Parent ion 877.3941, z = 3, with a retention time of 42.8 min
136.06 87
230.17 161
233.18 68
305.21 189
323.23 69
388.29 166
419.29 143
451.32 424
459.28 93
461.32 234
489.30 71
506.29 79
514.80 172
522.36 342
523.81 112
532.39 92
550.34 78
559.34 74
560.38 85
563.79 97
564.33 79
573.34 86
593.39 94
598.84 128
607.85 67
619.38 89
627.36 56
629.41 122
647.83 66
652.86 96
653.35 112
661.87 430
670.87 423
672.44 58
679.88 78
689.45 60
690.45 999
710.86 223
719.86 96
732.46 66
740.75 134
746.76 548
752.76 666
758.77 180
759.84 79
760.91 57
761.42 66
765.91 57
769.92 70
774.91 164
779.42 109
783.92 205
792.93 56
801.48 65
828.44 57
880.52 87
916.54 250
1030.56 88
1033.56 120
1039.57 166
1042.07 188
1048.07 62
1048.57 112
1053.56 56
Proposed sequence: [TMTpro]-RVS[Phospho]SSRS[Phospho]VS[Phospho]GS[Phospho]PEPAAK[TMTpro]
Estimated confidence: less likely
Other candidates: [TMTpro]-RVS[Phospho]SS[Phospho]RSVS[Phospho]GS[Phospho]PEPAAK[TMTpro] (less likely); [TMTpro]-RVS[Phospho]S[Phospho]SRSVS[Phospho]GS[Phospho]PEPAAK[TMTpro] (less likely); [TMTpro]-RVSSS[Phospho]RS[Phospho]VS[Phospho]GS[Phospho]PEPAAK[TMTpro] (less likely)
These differ only in where the modification sits.
Measured neutral mass: 2629.160 Da
Identified fragments, assuming the first: 690.45 [y4], 451.32 [y1], 522.36 [y2], 916.54 [y6], 461.32 [b1], 305.21 [intact tag], 629.41 [b3-H3PO4], 563.79 [b7-H3PO4++], 593.39 [y3], 532.39 [a2], 560.38 [b2], 801.48 [y5-H2O], 672.44 [y4-H2O]

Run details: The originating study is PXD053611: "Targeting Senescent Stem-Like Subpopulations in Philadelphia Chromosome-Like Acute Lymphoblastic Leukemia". Sampled organism(s): Mus musculus. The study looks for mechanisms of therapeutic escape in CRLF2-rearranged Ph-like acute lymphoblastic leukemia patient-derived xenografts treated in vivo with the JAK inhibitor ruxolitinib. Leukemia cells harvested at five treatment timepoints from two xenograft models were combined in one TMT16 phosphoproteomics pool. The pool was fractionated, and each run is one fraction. Experimental condition: run type: fraction series; material: leukemia cells from xenograft; health: CRLF2-rearranged Ph-like B-cell acute lymphoblastic leukemia; treatment: ruxolitinib in vivo; extract: TiO2 phosphopeptide enrichment; mixed channels: ruxolitinib 0, 3, 7, 28, 56 days in two xenograft models; fraction: 14. Proteolysis was carried out with trypsin. Tandem mass spectra were obtained on Q Exactive HF by means of HCD fragmentation.